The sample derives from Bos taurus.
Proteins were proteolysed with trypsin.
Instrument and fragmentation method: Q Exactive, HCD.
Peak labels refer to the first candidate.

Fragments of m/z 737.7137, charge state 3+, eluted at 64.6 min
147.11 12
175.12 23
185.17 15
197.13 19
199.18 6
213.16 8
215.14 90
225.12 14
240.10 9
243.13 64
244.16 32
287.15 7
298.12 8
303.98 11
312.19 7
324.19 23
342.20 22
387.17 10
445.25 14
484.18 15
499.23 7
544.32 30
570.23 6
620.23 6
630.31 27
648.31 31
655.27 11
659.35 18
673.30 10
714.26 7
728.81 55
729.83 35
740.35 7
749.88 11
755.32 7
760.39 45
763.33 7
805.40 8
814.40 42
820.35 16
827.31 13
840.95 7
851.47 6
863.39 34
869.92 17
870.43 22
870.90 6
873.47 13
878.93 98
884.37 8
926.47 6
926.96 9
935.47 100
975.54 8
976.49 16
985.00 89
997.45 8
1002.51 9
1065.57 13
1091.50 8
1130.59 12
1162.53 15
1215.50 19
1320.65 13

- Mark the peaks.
  175.12: y1 | 445.25: y4 | 544.32: y5 | 659.35: y6 | 760.39: y7 | 873.47: y8 | 1002.51: y9 | 1130.59: y10 | 749.88: y13^2 | 814.40: y14^2 | 878.93: y15^2 | 935.47: y16^2 | 985.00: y17^2 | 243.13: b2 | 342.20: b3 | 805.40: y14-H2O^2 | 869.92: y15-H2O^2 | 926.47: y16-H2O^2 | 926.96: y16-NH3^2 | 976.49: y17-NH3^2 | 225.12: b2-H2O | 324.19: b3-H2O | 851.47: b7-H2O | 1320.65: b11-H2O | 215.14: a2 | 185.17: int(IV-CO) | 213.16: int(IV) | 870.43: y15-H2O^2 iso1

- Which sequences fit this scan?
  1. EIVIEERPDQELTDVNGVR, very strong, 99%

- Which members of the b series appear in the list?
  b2 and b3.

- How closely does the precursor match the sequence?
  Since the calculated m/z is 737.7132, the error works out to +0.6 ppm.

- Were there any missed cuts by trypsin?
  There are none.